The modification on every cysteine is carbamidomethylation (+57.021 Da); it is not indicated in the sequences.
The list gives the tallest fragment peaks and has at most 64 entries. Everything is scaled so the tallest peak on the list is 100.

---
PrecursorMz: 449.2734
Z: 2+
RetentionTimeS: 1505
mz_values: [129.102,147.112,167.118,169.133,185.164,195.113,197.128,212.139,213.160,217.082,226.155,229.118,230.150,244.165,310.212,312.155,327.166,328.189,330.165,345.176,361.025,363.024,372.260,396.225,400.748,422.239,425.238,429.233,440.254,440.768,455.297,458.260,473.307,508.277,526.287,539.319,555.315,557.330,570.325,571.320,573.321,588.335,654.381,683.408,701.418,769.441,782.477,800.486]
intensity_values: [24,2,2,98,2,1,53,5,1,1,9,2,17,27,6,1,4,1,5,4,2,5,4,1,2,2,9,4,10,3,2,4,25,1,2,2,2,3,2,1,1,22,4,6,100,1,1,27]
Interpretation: PVLDTKPK
Chance of being right: 0.99
Mods: none
Intensity explained: 93%
Cleavages seen: 7 of 7
From protein: Chloride channel CLIC-like protein 1 (CLCC1, Q96S66)
Species: Homo sapiens
Precursor neutral mass: 896.532 Da
Residues whose order the peaks leave open: none
Annotation: y1-H2O 129.102 | y1 147.112 | a2 169.133 | int VL-CO 185.164 | b2 197.128 | int TK-H2O 212.139 | int VL 213.160 | int DT 217.082 | y2-H2O 226.155 | int LD 229.118 | int TK 230.150 | y2 244.165 | b3 310.212 | int LDT-H2O 312.155 | int DTK-H2O 327.166 | int VLD 328.189 | int LDT 330.165 | int DTK 345.176 | y3 372.260 | y7²⁺ 400.748 | b4 425.238 | int VLDT 429.233 | y4-H2O 455.297 | int LDTK 458.260 | y4 473.307 | b5-H2O 508.277 | b5 526.287 | y5-H2O 570.325 | y5 588.335 | b6 654.381 | y6-H2O 683.408 | y6 701.418 | y7-H2O 782.477 | y7 800.486

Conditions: Taxonomy: Homo sapiens. Fragmented by HCD.